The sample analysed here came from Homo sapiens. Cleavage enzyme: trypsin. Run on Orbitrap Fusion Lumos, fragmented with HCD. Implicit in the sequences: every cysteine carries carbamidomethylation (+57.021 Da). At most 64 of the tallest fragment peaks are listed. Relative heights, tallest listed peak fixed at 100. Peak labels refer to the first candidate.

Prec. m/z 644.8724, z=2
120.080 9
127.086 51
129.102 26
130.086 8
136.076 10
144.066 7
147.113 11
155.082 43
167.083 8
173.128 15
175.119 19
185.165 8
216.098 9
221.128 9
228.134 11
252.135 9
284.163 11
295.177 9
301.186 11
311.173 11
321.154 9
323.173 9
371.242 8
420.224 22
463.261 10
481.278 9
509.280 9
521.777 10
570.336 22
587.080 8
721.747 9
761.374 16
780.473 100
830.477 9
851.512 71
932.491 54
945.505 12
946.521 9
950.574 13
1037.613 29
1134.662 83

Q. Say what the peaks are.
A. 127.086 = a2, 155.082 = b2, 175.119 = y1, 228.134 = internal GIG, 252.135 = b3, 284.163 = internal PSV, 321.154 = b4-18, 420.224 = b5-18, 570.336 = y6, 780.473 = y8, 851.512 = y9, 950.574 = y10, 1037.613 = y11, 1134.662 = y12

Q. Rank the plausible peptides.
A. GPPSVAPLPAGIGR (prob. 99%)

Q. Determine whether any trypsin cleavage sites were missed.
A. Missed sites: 0.